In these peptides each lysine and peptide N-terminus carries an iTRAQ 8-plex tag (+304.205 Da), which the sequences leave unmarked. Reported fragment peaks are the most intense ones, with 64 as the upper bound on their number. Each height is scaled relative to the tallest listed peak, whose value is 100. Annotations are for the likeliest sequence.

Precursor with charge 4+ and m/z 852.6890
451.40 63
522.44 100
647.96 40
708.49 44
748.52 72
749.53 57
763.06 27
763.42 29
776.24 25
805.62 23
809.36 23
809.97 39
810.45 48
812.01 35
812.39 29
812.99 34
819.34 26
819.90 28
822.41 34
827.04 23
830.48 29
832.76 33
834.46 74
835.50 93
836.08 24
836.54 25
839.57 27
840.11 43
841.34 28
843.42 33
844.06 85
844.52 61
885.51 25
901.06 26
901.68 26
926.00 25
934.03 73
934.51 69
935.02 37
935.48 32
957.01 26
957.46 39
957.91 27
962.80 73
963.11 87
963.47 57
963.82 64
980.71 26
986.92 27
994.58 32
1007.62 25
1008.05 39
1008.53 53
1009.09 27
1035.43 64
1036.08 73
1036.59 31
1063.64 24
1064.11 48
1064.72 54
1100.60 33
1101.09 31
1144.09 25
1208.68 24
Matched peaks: 451.40: y1 +K | 522.44: y2 +A | 708.49: y3 +W | 822.41: y4 +N | 1064.72: y7 +AGN | 1208.68: y9 +SG | 647.96: b9++ | 934.03: b14++ | 1007.62: b15++ +F | 1036.08: b16++ +G | 1100.60: b17++ +Q(+0.98) | 1144.09: b18++ +S | 805.62: y4-NH3 | 885.51: y14-H2O++
Ranked matches:
  SGPFGQIFRPDNFVFGQ(+0.98)SGAGNNWAK: weak, 40%
  SGPFGQIFRPDN(+0.98)FVFGQSGAGNNWAK: very weak, 25%
  SGPFGQIFRPDNFVFGQSGAGNNWAK at M+1: very weak, 15%
  SGPFGQ(+0.98)IFRPDNFVFGQSGAGNNWAK: very weak, 5%
  something else: very weak, 15%
Neutral mass: 3406.727 Da

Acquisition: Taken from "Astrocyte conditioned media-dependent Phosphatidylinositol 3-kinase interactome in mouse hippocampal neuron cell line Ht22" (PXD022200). The sample under study is from Mus musculus. Sample details: strain: Ht22; material: cells; extract: PI3K p85 immunoprecipitate; mixed channels: astrocyte conditioned media x3, cell-free media x3, blocking-peptide negative control. Digestion of the proteins employed trypsin. Spectra from Orbitrap Fusion, fragmentation method CID. Expect fragment mass errors of up to 0.5 m/z.